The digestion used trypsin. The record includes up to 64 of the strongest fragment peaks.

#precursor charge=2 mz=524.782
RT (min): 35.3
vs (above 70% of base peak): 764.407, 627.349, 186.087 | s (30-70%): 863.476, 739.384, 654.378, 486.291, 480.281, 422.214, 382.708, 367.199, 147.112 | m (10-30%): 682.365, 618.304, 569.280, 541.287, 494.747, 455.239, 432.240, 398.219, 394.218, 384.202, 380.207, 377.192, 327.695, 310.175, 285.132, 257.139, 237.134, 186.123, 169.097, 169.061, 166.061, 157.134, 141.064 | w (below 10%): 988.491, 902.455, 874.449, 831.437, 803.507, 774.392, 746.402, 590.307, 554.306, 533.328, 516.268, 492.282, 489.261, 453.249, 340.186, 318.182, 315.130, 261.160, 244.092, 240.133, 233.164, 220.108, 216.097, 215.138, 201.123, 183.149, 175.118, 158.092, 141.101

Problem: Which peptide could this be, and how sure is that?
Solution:
1. ANVHFIGYK | 0.99

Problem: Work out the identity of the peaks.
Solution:
y6: 764.41
y5: 627.35
b2: 186.09
y4: 480.28
y1: 147.11
y3: 367.20
y6++: 382.71
b4: 422.21
y7: 863.48
b7: 739.38
b5: 569.28
internal HF: 285.13
b2-NH3: 169.06
y2: 310.18
internal VH: 237.13
a5: 541.29
internal VHF: 384.20
internal HFI: 398.22
a4: 394.22
internal HF-CO: 257.14
y7++: 432.24
internal HFIG: 455.24
b6: 682.37
y8++: 489.26
internal FI-CO: 233.16
a2: 158.09
b8: 902.46
internal FI: 261.16
precursor-NH3++: 516.27
internal FIG: 318.18
a8: 874.45

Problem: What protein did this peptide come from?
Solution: Histone deacetylase HDT2 (HDT2, Q56WH4), residues 84 to 92 (shared; other genes: 1).

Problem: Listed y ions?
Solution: y1, y2, y3, y4, y5, y6, y7 and y8.

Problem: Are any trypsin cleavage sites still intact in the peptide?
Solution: It has none.